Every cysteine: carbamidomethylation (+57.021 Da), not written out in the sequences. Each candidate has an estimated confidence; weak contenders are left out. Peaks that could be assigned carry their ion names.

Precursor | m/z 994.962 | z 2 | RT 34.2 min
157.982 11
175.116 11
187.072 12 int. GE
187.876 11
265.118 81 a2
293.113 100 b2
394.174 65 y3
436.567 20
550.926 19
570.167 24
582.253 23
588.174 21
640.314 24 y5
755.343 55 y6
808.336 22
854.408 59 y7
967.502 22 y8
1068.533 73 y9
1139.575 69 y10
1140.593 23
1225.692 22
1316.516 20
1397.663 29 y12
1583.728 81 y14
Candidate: EYIGEEEATLVDFVCSK [99%]
Chemical formula: C87H133N19O32S | Calculated mass: 1987.9085 Da | Intensity explained: 75% | Bond coverage: 10 of 16 | Protein match: RNA-binding protein 25 (RBM25, P49756) | Protein positions: 781-797 | Observed mass: 1987.909 Da | Order taken from the database: E1-Y2, G4-E5, F13-V14, C15-K17

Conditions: Taxon: Homo sapiens. Experimental condition: run type: fraction series; strain: Hep3B; material: cells; health: hepatocellular carcinoma; method: Q Exactive, data-dependent LC-MS/MS; fraction: fraction 24. Fragmentation used: HCD.